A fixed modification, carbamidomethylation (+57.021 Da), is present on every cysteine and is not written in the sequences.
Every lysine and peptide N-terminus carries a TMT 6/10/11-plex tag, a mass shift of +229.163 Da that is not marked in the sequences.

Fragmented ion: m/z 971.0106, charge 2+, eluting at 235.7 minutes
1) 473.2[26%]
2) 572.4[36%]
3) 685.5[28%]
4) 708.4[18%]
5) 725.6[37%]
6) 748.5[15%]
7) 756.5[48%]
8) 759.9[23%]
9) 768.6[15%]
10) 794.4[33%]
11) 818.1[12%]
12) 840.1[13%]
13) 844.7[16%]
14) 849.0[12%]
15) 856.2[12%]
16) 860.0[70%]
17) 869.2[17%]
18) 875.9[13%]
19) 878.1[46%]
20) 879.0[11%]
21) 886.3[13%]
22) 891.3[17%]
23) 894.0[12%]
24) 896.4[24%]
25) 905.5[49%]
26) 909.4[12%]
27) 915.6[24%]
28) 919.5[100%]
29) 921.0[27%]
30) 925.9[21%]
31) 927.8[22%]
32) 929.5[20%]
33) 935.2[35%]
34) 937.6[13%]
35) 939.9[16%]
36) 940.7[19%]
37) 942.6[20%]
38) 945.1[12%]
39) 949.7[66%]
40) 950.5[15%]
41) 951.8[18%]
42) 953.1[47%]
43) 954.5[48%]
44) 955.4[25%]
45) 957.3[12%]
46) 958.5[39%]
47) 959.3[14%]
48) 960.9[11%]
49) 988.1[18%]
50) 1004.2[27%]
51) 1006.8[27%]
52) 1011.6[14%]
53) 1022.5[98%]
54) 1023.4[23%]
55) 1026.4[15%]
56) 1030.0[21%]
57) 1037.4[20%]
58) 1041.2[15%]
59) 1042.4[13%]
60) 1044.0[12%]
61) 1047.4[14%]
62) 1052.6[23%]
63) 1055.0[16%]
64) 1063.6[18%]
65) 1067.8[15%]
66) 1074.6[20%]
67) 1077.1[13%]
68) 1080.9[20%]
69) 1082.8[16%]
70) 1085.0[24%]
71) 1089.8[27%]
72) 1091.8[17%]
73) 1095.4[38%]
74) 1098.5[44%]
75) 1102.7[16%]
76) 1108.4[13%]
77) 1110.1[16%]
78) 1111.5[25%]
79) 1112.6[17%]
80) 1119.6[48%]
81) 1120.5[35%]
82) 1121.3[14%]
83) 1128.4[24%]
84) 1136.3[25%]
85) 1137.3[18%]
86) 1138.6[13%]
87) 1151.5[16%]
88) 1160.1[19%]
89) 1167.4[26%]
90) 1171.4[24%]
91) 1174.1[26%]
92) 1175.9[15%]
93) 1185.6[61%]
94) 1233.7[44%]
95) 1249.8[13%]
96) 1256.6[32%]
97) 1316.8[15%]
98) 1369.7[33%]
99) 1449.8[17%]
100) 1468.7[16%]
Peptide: GSVVLAYSGGLDTSCIL
P(correct): 0.99
Molecular formula: C82[13C]4H142N19[15N]O28S
Calculated monoisotopic mass: 1940.0128 Da
Cleavages seen: 8 of 16
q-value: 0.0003
Protein match: Argininosuccinate synthase (Ass1, P09034)
Species: Rattus norvegicus
Observed mass: 1940.007 Da
Specificity: one end was not made by the enzyme
Stretches of unproven order: G1-V3, S8-G9, G10-L11, D12-T13, S14-L17
Interpreted peaks:
708.4	y6
1022.5	y10
1185.6	y11
1256.6	y12
1369.7	y13
1468.7	y14
473.2	b3
572.4	b4
685.5	b5
756.5	b6
919.5	b7
1063.6	b9
1233.7	b11
1449.8	b13
1023.4	y10+i

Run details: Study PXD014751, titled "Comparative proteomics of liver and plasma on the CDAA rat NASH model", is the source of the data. The biological material was derived from Rattus norvegicus. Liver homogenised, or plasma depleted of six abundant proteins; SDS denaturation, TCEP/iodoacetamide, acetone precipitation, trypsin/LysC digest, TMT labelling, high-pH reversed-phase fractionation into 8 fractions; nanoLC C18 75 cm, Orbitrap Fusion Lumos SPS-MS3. Sample details: strain: Han Wistar (RjHan:WI); time: 12 weeks on diet; diet: CDAA and CSAA animals mixed in one TMT plex. Proteolytic enzyme: trypsin. MS/MS on Orbitrap Fusion Lumos, fragmentation by CID. The fragment scans are low resolution (about ±0.5 m/z).